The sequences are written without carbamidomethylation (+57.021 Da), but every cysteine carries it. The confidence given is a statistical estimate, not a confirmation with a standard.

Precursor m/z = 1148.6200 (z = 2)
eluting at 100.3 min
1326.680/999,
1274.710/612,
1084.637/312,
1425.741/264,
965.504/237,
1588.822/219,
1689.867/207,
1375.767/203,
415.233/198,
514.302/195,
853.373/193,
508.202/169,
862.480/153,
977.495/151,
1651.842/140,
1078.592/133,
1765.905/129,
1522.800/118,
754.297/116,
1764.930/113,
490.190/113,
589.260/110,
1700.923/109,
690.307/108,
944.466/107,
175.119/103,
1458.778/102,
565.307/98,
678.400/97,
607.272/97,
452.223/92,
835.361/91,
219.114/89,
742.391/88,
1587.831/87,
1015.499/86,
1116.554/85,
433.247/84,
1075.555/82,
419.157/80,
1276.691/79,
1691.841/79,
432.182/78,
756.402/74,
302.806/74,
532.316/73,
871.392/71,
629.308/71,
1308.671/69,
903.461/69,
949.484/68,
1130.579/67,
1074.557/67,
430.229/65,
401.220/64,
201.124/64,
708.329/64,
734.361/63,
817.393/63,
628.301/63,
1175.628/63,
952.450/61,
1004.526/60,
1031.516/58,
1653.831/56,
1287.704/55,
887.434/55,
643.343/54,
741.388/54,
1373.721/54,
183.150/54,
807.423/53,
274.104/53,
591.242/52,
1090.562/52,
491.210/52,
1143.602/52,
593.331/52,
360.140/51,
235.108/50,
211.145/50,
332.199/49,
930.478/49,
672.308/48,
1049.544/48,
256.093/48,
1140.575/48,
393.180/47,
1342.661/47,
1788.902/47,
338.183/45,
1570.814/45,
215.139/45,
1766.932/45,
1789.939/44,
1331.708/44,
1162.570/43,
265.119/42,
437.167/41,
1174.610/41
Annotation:
1274.710 y11
965.504 y8
1375.767 y12
415.233 b4-18
514.302 b5-18
1651.842 y14
1078.592 y9
1522.800 y13
1764.930 y15
1700.923 y15-64
175.119 y1
565.307 y4
678.400 y5
452.223 y3
219.114 b2
433.247 b4
532.316 b5
903.461 b8-18
1004.526 b9-18
807.423 y6
332.199 b3
338.183 y2
1331.708 b12
Rank 1: AFITVLEM[Oxidation]TPVLGTEIINYR [near certain, 99%]
PTMs: oxidation on M8
Chemical formula: C105H170N24O31S
Precursor mass error: +3.0 ppm
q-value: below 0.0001
From protein: Gephyrin (Gphn, Q8BUV3)
Observed mass: 2295.225 Da
Likely interfering peptide: DGTYAVTYVPLTAGMYTLTMK (2+, m/z 1148.56): b3 274.104, b4 437.167, b5 508.202, y5 593.331, b6 607.272, y6 756.402, b8 871.392, y7 887.434, y8 944.466, y9 1015.499, y12 1326.680, y14 1588.822, y15 1689.867

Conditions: Organism: Mus musculus. Recorded for this sample: strain: C57BL/6; material: jejunum enterocytes. Proteins were cut into peptides with trypsin. Fragmentation by HCD.